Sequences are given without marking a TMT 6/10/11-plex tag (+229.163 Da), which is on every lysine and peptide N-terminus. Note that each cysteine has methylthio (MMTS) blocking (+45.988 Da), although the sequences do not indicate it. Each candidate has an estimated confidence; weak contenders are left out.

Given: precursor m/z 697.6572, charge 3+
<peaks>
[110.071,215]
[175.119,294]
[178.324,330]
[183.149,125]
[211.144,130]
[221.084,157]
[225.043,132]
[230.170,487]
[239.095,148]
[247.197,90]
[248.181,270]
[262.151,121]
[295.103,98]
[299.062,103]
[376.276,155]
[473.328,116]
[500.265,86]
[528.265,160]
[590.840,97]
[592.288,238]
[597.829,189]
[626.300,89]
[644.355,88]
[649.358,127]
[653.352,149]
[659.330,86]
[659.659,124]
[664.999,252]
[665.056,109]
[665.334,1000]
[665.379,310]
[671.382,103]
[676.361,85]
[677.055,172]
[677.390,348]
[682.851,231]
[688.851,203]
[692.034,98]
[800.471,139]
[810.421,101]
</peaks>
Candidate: RHEAFES(+79.97)DLAAHQDR
Probability: 90%
Other contenders: none in contention
Theoretical neutral mass: 2089.9534 Da; Matched intensity: 23%; Observed mass: 2089.950 Da
Assignments:
230.170: cleaved tag
175.119: y_1
664.999: p-H3PO4+++
592.288: b_8-H3PO4++
110.071: imm(H)
810.421: y_7
626.300: y_5
500.265: b_6++

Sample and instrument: Organism: Mus musculus. The sample: strain: C57BL/6J; material: quadriceps muscle; extract: TiO2 phosphopeptide enrichment (acetyl-lysine flow-through); sex: male; mixed groups: young, aged, aged + Corylin, pooled reference. Protein digestion was performed with trypsin. Analysis was carried out on Orbitrap Fusion Lumos.